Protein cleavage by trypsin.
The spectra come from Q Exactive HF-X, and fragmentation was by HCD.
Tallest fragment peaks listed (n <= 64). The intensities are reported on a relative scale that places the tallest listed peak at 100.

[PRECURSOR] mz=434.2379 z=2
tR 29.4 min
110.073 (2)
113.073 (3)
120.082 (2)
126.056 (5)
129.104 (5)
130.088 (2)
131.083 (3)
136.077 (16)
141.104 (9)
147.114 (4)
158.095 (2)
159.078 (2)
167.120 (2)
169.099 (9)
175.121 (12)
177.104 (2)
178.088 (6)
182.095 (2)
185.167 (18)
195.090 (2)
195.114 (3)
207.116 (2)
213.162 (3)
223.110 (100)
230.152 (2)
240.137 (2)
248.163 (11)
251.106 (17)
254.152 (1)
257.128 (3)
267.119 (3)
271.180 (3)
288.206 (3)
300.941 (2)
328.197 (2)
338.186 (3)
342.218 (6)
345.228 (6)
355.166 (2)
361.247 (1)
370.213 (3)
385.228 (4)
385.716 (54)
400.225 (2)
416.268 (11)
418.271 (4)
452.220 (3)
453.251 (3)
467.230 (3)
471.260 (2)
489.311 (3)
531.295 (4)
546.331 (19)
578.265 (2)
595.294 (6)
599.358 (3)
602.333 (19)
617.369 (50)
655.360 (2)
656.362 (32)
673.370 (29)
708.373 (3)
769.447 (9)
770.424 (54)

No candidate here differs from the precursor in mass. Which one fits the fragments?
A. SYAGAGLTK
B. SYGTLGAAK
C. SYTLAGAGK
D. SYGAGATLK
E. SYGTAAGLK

A, i.e. SYAGAGLTK. Count of matched b and y ions: 8 for A, 4 for B, 3 for C, 5 for D and 4 for E.

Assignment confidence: 0.99
Marked peaks: {"147.114": "y(1) +K", "248.163": "y(2) +T", "361.247": "y(3) +L", "418.271": "y(4) +G", "489.311": "y(5) +A", "546.331": "y(6) +G", "617.369": "y(7) +A", "251.106": "b(2) +SY", "129.104": "y(1)-H2O", "130.088": "y(1)-NH3", "230.152": "y(2)-H2O", "599.358": "y(7)-H2O", "223.110": "a(2)", "257.128": "int. AGAG", "136.077": "imm(Y)"}